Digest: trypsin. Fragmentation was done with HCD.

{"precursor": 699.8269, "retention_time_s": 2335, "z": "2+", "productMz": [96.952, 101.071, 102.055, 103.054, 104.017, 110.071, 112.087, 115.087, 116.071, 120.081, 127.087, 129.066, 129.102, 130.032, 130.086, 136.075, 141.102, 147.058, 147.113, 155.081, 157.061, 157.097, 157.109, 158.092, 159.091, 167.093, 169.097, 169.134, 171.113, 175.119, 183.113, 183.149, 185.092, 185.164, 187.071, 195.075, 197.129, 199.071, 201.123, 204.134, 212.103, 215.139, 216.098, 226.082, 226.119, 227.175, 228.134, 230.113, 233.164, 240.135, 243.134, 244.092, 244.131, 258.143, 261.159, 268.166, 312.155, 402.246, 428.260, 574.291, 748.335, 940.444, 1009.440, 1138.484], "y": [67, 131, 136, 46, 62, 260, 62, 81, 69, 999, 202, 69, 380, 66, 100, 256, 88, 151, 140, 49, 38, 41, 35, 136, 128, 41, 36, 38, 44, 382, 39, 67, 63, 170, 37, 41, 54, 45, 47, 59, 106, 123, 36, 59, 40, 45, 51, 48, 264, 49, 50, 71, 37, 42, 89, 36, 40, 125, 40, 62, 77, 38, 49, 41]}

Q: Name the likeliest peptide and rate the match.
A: FLENFC[+71.0371]GDQVR
Estimated confidence: 90%

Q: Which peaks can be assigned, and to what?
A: y1 +R = 175.119 | y3 +QV = 402.246 | y5 +GD = 574.291 | y6 +C[+71.0371] = 748.335 | y8 +NF = 1009.440 | y9 +E = 1138.484 | b2 +FL = 261.159 | y1-H2O = 157.109 | y1-NH3 = 158.092 | a2 = 233.164 | immonium Q = 101.071 | immonium E = 102.055 | immonium R-NH3 = 112.087 | immonium F = 120.081

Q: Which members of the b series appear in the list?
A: b2.

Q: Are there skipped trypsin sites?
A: No.

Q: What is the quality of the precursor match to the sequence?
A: The mass error is -0.4 ppm, as the calculated m/z is 699.8272.